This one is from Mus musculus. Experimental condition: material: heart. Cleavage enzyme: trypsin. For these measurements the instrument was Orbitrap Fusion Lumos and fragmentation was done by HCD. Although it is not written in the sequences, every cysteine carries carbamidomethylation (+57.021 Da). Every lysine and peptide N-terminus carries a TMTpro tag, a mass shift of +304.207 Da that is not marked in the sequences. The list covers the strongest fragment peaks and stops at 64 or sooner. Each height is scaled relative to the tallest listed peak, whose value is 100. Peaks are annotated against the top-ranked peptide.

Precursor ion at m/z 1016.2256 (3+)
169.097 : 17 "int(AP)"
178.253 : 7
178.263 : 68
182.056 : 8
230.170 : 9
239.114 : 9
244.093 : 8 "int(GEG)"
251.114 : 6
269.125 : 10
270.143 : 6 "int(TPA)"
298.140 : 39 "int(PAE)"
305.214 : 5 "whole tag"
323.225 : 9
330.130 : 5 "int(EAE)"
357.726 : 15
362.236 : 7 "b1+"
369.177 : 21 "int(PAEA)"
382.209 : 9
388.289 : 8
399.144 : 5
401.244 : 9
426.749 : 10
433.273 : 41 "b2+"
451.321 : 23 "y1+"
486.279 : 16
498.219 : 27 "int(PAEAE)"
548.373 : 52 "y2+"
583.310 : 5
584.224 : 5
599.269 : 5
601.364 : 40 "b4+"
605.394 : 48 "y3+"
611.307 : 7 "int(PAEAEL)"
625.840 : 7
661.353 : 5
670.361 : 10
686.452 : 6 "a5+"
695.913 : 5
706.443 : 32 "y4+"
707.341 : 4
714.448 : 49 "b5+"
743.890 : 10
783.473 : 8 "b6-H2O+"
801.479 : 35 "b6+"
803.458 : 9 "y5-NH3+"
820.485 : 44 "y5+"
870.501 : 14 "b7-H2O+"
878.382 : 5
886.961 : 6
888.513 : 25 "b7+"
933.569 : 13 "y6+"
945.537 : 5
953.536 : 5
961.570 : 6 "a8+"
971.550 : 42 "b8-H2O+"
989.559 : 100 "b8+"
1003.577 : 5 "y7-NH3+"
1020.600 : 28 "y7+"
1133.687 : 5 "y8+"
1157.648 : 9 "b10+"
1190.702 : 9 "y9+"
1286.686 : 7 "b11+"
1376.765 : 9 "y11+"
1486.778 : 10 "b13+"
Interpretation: GAPAISSTPAEAELAGEGISINTGPK
Confidence: very strong, 99%
Other possibilities: none
Mods: only the fixed ones | Calculated monoisotopic mass: 3045.6479 Da | Precursor mass error: +2.3 ppm | Intensity explained: 75% | Bonds covered: 20 of 25 | Species: Mus musculus | Order not fixed by the main ion series: P3-A4, P9-A10, A12-E13, L14-A15, G16-E17